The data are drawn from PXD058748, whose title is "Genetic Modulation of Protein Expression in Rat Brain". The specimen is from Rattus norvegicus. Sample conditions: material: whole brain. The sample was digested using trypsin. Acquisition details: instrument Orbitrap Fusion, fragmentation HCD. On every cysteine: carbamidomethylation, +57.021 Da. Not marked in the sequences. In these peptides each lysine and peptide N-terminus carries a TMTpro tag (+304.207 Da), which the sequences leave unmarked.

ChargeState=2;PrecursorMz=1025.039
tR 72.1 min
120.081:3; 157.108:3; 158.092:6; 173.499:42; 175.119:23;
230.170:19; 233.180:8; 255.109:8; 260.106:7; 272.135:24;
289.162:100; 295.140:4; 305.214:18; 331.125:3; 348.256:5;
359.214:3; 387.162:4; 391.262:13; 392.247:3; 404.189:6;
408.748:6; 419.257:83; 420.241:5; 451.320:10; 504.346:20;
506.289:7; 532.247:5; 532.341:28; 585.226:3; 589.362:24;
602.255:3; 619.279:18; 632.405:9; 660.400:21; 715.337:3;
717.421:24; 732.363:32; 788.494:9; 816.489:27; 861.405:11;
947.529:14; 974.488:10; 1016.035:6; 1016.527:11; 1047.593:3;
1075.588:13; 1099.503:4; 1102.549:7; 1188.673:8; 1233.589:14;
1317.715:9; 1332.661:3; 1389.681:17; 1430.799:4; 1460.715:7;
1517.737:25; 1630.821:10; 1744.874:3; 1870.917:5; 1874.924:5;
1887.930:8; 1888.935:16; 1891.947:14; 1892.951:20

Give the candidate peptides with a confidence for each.
NIGAGVMQIEISQDNR
How sure: 99%
Alternative assignments: none

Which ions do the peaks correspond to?
157.108 -> y1-H2O, 158.092 -> y1-NH3, 175.119 -> y1, 260.106 -> internal-MQ, 272.135 -> y2-NH3, 289.162 -> y2, 305.214 -> intact tag, 331.125 -> internal-SQD, 387.162 -> y3-NH3, 391.262 -> a1, 404.189 -> y3, 419.257 -> b1, 504.346 -> a2, 532.247 -> y4, 532.341 -> b2, 589.362 -> b3, 602.255 -> y5-NH3, 619.279 -> y5, 632.405 -> a4, 660.400 -> b4, 715.337 -> y6-NH3, 717.421 -> b5, 732.363 -> y6, 788.494 -> a6, 816.489 -> b6, 861.405 -> y7, 947.529 -> b7, 974.488 -> y8, 1016.035 -> precursor-H2O^2+, 1016.527 -> precursor-NH3^2+, 1047.593 -> a8, 1075.588 -> b8, 1102.549 -> y9, 1188.673 -> b9, 1233.589 -> y10, 1317.715 -> b10, 1332.661 -> y11, 1389.681 -> y12, 1430.799 -> b11, 1460.715 -> y13, 1517.737 -> y14, 1630.821 -> y15

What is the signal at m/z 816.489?
The identity of the m/z 816.489 peak is b6: the first 6 residues (NIGAGV), charge 1+.

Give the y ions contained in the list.
y1, y2, y3, y4, y5, y6, y7, y8, y9, y10, y11, y12, y13, y14 and y15.